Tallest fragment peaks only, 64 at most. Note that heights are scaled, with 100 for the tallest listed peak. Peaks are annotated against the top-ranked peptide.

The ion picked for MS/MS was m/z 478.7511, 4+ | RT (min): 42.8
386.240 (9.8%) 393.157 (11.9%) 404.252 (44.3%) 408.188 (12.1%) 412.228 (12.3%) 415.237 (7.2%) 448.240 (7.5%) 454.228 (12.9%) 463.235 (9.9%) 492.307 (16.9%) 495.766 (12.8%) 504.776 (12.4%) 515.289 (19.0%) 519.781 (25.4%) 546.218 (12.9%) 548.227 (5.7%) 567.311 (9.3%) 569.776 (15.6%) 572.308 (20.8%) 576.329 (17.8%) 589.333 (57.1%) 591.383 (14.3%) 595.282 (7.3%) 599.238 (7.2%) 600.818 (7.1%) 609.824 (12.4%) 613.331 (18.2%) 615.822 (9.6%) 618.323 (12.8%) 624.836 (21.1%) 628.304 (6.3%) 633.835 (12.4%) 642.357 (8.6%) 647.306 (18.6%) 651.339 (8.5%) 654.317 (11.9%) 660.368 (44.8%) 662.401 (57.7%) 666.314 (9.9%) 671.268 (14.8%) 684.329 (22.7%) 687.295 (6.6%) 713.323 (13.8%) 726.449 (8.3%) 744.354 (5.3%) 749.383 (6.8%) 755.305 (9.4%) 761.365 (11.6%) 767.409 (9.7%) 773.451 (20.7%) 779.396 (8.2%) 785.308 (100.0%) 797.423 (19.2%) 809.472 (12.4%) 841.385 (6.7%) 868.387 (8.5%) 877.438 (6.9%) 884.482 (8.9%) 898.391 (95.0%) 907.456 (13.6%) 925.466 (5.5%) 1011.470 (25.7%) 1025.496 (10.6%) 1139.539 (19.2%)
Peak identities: y4 = 404.252, y6 +GQ = 589.333, y7 +A = 660.368, y8 +L = 773.451, y12++ = 633.835, b8 = 785.308, b9 +I = 898.391, b10 +I = 1011.470, b11 +Q = 1139.539, y4-H2O = 386.240, y5-NH3 = 515.289, y6-NH3 = 572.308, y7-H2O = 642.357, y9-NH3 = 884.482, y12-H2O++ = 624.836, b7-H2O = 628.304, internal PISYAD(al) = 671.268
Candidates:
  GGPISYADIIQLAGQSAVK with an aluminium ion in place of three protons (+23.958 Da) (unlocalised) (0.40)

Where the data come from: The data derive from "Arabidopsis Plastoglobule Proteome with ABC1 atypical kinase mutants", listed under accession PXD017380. Sample from Arabidopsis thaliana. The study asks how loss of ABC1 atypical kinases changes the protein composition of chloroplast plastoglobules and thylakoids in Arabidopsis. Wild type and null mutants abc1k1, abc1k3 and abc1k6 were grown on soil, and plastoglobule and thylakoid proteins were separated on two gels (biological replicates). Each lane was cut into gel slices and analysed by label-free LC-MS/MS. Conditions of this sample: strain: Col-0; time: 2.5 weeks growth; medium: soil, 16 hour photoperiod. Cleaved with trypsin. Instrument | Q Exactive.